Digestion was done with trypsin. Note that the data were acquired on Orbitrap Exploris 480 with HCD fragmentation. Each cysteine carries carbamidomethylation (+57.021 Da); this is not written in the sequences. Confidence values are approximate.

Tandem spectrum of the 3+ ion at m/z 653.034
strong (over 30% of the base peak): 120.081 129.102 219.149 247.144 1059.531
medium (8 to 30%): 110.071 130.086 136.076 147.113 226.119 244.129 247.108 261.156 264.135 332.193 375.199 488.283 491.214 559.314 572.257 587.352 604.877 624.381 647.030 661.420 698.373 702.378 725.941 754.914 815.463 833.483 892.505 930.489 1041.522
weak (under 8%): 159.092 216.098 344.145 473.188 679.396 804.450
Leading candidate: QYSQELANRPILIVANK [high, 90%]
Chemical formula: C87H145N25O26; Monoisotopic mass: 1956.0793 Da; Intensity explained: 30%; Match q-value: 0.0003; Measured neutral mass: 1956.080 Da; Order not fixed by the main ion series: Q1-Y2, S3-Q4, A7-V14
Peaks accounted for: 129.102 [y1-H2O] | 130.086 [y1-NH3] | 136.076 [immonium Y] | 147.113 [y1] | 244.129 [y2-NH3] | 261.156 [y2] | 264.135 [a2] | 332.193 [y3] | 604.877 [y11^2] | 647.030 [precursor-H2O^3] | 661.420 [y12^2] | 698.373 [b12-H2O^2] | 725.941 [y13^2] | 754.914 [b13-H2O^2] | 804.450 [b14-H2O^2] | 833.483 [y15^2]
Probably co-isolated: FVEDIDVINNK, 2+, precursor 653.34. Ions: 247.144 [b2] | 375.199 [y3] | 488.283 [y4] | 491.214 [b4] | 587.352 [y5] | 702.378 [y6] | 815.463 [y7] | 930.489 [y8] | 1059.531 [y9]